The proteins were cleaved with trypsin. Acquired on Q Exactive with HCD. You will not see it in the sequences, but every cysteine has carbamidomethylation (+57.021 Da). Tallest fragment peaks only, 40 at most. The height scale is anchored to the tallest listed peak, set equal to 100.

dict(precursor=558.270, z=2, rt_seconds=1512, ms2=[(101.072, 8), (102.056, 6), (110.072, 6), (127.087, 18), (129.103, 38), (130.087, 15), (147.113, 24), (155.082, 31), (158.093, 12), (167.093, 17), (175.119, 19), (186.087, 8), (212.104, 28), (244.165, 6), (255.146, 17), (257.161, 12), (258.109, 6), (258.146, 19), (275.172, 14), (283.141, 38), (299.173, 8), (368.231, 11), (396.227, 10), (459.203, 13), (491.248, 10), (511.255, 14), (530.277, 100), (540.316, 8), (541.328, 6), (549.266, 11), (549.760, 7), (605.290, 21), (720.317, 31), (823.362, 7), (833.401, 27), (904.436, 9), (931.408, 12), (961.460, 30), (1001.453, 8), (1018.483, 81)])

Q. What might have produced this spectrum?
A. PGGALDNSEQK (99%)

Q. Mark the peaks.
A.
Imm-Q 101.072
Imm-E 102.056
a2 127.087
y1-H2O 129.103
y1-NH3 130.087
y1 147.113
b2 155.082
GGA internal 186.087
b3 212.104
a4 255.146
y2-H2O 257.161
EQ internal 258.109
y2-NH3 258.146
y2 275.172
b4 283.141
GGAL internal 299.173
a5 368.231
b5 396.227
y4 491.248
b6 511.255
precursor-H2O(2+) 549.266
precursor-NH3(2+) 549.760
y5 605.290
y6 720.317
b9-H2O 823.362
y7 833.401
y8 904.436
y9 961.460
y10-NH3 1001.453
y10 1018.483